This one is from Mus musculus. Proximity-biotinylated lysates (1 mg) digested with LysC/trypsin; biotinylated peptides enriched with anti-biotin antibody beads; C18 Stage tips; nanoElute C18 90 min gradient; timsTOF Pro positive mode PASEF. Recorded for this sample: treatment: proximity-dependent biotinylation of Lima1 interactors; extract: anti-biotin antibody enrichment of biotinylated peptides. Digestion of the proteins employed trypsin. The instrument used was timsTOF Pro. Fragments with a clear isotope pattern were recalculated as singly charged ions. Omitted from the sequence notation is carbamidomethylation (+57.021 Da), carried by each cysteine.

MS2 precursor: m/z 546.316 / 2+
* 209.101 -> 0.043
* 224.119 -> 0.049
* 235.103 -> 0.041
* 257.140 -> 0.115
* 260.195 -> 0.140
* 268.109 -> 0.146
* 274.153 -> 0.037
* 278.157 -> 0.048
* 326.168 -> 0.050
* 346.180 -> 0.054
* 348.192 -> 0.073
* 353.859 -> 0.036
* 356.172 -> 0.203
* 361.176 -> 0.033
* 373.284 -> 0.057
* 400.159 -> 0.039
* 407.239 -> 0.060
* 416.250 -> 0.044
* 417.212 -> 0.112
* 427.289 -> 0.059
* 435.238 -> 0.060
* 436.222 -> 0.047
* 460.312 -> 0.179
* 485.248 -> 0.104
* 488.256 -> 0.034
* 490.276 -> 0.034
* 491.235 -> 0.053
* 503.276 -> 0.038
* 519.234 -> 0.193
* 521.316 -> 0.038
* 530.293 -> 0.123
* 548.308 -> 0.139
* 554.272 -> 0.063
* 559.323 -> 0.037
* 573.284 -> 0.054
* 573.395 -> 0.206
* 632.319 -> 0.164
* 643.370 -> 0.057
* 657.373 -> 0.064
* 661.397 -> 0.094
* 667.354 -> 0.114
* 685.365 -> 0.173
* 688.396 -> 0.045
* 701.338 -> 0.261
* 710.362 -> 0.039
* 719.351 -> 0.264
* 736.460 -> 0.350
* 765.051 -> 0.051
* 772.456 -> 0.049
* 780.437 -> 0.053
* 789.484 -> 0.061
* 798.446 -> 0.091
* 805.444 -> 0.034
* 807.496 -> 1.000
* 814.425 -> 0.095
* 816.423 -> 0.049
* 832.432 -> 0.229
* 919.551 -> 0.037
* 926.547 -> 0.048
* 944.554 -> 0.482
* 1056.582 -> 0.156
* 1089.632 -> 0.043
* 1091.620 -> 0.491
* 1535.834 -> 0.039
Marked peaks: int HA (209.101), a(2) (257.140), y(2) (260.195), int AYL (348.192), b(3) (356.172), y(3) (373.284), int LSLL (427.289), y(4) (460.312), int HAYL (485.248), b(4) (519.234), y(5) (573.395), b(5) (632.319), b(6)-18 (701.338), b(6) (719.351), y(6) (736.460), y(7)-18 (789.484), y(7) (807.496), b(7)-18 (814.425), b(7) (832.432), y(8)-18 (926.547), y(8) (944.554), prec (1091.620)
Peptide: FHAYLSLLK (prob. 99%)
Modified residues: none; Calculated mass: 1090.6175 Da; Matched intensity: 64%; Backbone bonds with an ion: 7 of 8; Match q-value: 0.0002; From protein: Cullin-associated NEDD8-dissociated protein 1 (Cand1, Q6ZQ38); Location: 395-403; Species: Mus musculus; Measured neutral mass: 1090.617 Da; Specificity: one end was not made by the enzyme; Order not fixed by the main ion series: L8-K9